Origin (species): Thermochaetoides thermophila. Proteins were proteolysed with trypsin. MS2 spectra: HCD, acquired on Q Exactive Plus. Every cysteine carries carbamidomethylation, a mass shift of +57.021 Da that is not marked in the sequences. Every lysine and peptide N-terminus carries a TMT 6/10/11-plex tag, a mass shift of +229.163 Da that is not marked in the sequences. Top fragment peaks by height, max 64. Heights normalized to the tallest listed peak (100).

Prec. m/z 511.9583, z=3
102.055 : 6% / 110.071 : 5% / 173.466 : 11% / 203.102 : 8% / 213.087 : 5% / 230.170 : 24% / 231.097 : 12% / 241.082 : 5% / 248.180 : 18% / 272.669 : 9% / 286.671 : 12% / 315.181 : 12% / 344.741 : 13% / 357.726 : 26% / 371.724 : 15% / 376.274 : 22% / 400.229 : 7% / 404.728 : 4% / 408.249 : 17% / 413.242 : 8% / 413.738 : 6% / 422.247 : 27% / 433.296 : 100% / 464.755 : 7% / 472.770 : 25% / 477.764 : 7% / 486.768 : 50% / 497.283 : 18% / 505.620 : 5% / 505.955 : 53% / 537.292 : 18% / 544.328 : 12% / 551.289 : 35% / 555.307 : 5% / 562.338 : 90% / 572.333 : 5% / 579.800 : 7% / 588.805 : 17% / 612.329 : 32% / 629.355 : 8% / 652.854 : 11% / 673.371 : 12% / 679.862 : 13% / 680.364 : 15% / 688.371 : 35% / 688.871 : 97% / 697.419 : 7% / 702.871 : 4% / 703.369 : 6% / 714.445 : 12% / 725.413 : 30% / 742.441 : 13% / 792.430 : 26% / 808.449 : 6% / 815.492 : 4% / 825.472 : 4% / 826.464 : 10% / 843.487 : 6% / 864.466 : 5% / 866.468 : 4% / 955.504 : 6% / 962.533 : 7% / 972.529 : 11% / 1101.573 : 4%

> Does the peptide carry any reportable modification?
No, nothing to report.

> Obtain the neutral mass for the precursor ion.
In daltons, 1532.853, from (m/z − 1.00728) × 3.

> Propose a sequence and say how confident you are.
RGEGLTEEGK
How sure: 99%
Not ruled out: none close

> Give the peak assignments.
376.274: y1; 433.296: y2; 562.338: y3; 792.430: y5; 962.533: y7; 572.333: b3; 286.671: b3++; 629.355: b4; 315.181: b4++; 742.441: b5; 371.724: b5++; 843.487: b6; 422.247: b6++; 972.529: b7; 486.768: b7++; 1101.573: b8; 551.289: b8++; 579.800: b9++; 544.328: y3-H2O; 272.669: y3-H2O++; 673.371: y4-H2O; 472.770: y7-H2O++; 537.292: y8-H2O++; 555.307: b3-NH3; 612.329: b4-NH3; 725.413: b5-NH3; 825.472: b6-H2O; 826.464: b6-NH3; 413.242: b6-H2O++; 413.738: b6-NH3++; 955.504: b7-NH3; 477.764: b7-H2O++; 714.445: a5; 815.492: a6; 505.955: parent-H2O+++; 203.102: internal TE-CO; 213.087: internal TE-H2O; 231.097: internal TE; 102.055: immonium E; 230.170: cleaved tag